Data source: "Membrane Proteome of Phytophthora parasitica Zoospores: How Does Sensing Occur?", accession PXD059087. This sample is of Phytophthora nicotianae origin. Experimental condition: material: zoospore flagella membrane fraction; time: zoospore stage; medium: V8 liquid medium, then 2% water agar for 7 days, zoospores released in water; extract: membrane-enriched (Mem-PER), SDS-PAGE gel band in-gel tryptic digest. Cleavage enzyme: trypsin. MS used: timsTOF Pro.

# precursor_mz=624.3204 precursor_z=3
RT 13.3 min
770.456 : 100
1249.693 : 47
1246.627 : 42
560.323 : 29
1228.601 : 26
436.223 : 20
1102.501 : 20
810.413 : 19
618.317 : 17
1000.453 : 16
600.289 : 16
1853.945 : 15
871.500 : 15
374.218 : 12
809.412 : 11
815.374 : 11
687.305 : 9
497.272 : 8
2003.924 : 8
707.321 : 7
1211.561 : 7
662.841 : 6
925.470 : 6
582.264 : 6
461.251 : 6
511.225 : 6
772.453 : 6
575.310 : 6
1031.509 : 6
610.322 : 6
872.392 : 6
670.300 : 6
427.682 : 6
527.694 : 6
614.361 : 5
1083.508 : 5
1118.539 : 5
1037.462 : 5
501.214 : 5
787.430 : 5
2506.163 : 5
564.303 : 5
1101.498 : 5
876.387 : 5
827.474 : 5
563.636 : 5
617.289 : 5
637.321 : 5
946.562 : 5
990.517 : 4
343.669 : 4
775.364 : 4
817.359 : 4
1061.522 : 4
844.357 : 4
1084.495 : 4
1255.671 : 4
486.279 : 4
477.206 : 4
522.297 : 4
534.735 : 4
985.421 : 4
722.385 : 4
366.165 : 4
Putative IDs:
#1 HVYEASQGQTPIVSGAAR 99%
PTMs: none | Calculated mass: 1869.9333 Da | Mass error: +3.2 ppm | Bonds covered: 9 of 17 | Protein: Adipocyte plasma membrane-associated protein (AM587_10004961, W2J1P1) | Protein positions: 375-392 | Stretches of unproven order: H1-A5, P11-I12, G15-R18
Assigned peaks: 374.218 = y4; 461.251 = y5; 511.225 = b4-H2O; 560.323 = y6; 582.264 = b5-H2O; 600.289 = b5; 618.317 = precursor-H2O³⁺; 662.841 = y14-H2O²⁺; 687.305 = b6; 770.456 = y8; 809.412 = y16-NH3²⁺; 815.374 = b7; 871.500 = y9; 872.392 = b8; 1000.453 = b9; 1083.508 = b10-H2O; 1084.495 = b10-NH3; 1101.498 = b10